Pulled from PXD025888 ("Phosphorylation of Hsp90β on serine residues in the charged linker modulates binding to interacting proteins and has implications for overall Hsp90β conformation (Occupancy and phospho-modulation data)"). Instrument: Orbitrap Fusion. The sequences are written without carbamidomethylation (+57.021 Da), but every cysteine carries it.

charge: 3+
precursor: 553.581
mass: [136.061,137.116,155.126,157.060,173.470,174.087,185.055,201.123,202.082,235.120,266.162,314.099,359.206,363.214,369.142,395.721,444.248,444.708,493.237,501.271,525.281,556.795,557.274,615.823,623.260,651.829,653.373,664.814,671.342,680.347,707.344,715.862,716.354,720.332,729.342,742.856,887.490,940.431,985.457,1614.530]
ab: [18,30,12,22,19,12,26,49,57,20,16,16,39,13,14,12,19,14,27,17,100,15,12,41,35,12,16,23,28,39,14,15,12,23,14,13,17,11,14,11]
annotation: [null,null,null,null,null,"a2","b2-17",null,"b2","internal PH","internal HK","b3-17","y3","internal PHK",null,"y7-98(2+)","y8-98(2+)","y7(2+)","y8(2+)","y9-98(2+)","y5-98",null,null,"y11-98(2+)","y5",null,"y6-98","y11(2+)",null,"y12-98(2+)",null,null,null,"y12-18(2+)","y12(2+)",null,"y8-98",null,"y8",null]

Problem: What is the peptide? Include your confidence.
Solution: SNETQNPHKPS[+79.9663]PSR
Confidence: 0.98

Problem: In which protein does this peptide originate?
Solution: DNA-directed primase/polymerase protein (PRIMPOL, Q96LW4), residues 489 to 502.

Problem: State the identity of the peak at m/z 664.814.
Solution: The signal at m/z 664.814 corresponds to y11(2+), namely the last 11 residues (TQNPHKPSPSR), charge 2+.

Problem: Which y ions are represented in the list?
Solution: y3, y5, y7, y8, y11 and y12.

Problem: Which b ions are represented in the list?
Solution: b2.